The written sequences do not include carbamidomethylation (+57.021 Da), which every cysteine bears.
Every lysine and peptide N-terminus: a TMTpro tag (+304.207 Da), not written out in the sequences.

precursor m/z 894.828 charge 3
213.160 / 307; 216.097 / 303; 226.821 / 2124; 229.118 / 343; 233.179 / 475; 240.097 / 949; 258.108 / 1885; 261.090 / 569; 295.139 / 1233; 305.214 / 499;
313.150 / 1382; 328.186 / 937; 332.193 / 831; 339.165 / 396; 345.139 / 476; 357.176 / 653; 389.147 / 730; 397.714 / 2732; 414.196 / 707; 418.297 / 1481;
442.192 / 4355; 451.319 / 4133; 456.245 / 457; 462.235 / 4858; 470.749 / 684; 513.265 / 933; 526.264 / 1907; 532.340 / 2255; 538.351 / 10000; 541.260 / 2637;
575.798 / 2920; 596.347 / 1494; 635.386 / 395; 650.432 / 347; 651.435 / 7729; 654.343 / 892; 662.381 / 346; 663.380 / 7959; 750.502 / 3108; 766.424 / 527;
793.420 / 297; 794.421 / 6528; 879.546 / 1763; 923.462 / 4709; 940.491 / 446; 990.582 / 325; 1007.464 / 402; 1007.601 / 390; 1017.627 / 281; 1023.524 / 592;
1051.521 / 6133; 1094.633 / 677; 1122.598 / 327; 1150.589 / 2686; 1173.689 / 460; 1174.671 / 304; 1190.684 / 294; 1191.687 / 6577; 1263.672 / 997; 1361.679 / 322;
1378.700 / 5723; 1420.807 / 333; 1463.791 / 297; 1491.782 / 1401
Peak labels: y1 +K at 451.319; y2 +S at 538.351; y3 +I at 651.435; y4 +V at 750.502; y5 +E at 879.546; y6 +Q at 1007.601; y7 +S at 1094.633; y8 +P at 1191.687; y8 2+ at 596.347; b1 +I at 418.297; b2 +N at 532.340; b3 +M at 663.380; b4 +M at 794.421; b5 +E at 923.462; b6 +Q at 1051.521; b7 +V at 1150.589; b8 +L at 1263.672; b9 +D at 1378.700; b10 +I at 1491.782; y6-NH3 at 990.582; y8-NH3 at 1174.671; b9-NH3 at 1361.679; a3 at 635.386; a4 at 766.424; a6 at 1023.524; a7 at 1122.598; a10 at 1463.791; internal VL at 213.160; internal SQ at 216.097; internal LD at 229.118; internal EQ-H2O at 240.097; internal EQ at 258.108; internal ME at 261.090; internal PSQ-H2O at 295.139; internal PSQ at 313.150; internal VLD at 328.186; internal EQV-H2O at 339.165; internal SQE at 345.139; internal EQV at 357.176; internal MEQ at 389.147; internal PSQE at 442.192; internal QVLD at 456.245; internal PSQEV at 541.260; internal PSQEVI at 654.343; intact tag at 305.214
Matches:
- INMMEQVLDIPSQEVISK (prob. 99%)
Molecular formula: C105[13C]14H202N24[15N]4O36S2; Theoretical neutral mass: 2681.4629 Da; Backbone bonds with an ion: 17 of 17; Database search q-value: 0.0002; Order not fixed by the main ion series: none

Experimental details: Proteins were proteolysed with trypsin. Spectra from Orbitrap Fusion Lumos.